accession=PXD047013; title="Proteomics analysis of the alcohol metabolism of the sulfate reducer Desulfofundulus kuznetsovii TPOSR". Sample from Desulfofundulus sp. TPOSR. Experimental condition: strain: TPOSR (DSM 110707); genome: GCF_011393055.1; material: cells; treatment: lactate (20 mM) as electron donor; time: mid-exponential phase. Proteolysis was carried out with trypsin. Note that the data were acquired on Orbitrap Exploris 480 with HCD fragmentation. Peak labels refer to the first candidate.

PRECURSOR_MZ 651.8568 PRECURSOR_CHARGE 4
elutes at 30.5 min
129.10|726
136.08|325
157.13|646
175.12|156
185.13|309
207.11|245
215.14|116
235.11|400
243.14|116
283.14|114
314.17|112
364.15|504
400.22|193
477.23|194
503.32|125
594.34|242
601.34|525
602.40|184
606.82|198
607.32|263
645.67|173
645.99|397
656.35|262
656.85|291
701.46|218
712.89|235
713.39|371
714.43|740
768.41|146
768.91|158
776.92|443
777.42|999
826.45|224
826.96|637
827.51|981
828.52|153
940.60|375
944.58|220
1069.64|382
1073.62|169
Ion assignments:
y1-H2O: 129.10
a2: 157.13
y12++: 601.34
b2: 185.13
y9: 944.58
y6: 701.46
y10: 1073.62
y16-H2O++: 768.91
y4: 503.32
b3: 314.17
Possible peptides:
1. ALEEPLRQIAN(-17.03)NAGAEGSVVVEKVK: very weak
2. ALEEPLRQIANN(-17.03)AGAEGSVVVEKVK: very weak
3. ALEEPLRQ(-17.03)IANNAGAEGSVVVEKVK: very weak
The site of the modification is ambiguous.
Precursor neutral mass: 2603.398 Da